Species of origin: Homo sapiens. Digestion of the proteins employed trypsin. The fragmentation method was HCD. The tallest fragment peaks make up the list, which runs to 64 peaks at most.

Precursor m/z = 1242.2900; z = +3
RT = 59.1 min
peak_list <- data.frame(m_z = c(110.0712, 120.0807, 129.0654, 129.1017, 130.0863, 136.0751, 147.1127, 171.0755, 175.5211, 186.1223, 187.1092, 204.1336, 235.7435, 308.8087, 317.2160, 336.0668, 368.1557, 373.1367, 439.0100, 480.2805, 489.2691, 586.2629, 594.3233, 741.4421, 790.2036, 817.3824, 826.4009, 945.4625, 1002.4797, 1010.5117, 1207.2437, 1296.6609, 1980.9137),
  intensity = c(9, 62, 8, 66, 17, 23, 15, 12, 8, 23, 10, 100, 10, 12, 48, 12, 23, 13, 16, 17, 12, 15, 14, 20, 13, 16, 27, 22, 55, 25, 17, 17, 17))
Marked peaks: [(147.1127, "y1"), (204.1336, "y2"), (317.2160, "y3"), (480.2805, "y4"), (594.3233, "y5"), (945.4625, "y8"), (1002.4797, "y9"), (1010.5117, "b8"), (129.1017, "y1-H2O"), (130.0863, "y1-NH3"), (186.1223, "y2-H2O"), (187.1092, "y2-NH3"), (368.1557, "b3-NH3"), (586.2629, "b5-NH3"), (129.0654, "internal GA"), (373.1367, "internal DEQ"), (120.0807, "F immonium"), (136.0751, "Y immonium")]
Best hit: QQQFAFLFGVDEQLLSALVMGATGAVGSTYNYLGK with an M+1 precursor - possible
Measured neutral mass: 3723.848 Da (M+1 peak)